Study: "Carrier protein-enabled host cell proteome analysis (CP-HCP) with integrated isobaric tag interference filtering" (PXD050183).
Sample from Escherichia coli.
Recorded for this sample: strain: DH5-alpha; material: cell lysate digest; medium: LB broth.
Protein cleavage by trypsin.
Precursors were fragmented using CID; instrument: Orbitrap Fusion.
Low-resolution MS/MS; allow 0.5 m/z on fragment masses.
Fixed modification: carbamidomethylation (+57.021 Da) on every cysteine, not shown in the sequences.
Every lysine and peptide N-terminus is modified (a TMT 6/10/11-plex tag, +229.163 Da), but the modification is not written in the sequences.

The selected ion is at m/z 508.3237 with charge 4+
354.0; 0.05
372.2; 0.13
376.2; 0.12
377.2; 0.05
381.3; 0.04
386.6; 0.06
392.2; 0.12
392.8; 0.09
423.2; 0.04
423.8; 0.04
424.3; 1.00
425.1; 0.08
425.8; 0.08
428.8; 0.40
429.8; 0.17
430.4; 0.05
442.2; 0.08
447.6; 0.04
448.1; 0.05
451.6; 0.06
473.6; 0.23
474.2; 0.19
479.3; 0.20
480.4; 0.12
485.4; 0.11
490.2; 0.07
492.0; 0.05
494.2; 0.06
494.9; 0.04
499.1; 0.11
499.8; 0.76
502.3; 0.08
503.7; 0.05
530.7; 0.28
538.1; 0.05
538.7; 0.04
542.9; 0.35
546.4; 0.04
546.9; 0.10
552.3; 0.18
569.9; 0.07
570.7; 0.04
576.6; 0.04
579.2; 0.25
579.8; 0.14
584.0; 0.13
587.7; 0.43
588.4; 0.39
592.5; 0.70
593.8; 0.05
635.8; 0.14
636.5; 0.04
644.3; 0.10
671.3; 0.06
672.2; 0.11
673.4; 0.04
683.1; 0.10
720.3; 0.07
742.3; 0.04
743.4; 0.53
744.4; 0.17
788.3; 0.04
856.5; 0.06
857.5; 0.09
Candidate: LTDLAINNVNKK, low, 50% or LTDLALNNVNKK, low, 50%
The sequence fits with Ile and with Leu.
Measured neutral mass: 2029.266 Da
Annotation for the leading candidate: 376.2 (y1+); 424.3 (y3++); 428.8 (b6++); 542.9 (b8++); 587.7 (y6++); 592.5 (b9++); 672.2 (b4+); 673.4 (b4+ iso1); 743.4 (b5+); 744.4 (b5+ iso1); 856.5 (b6+)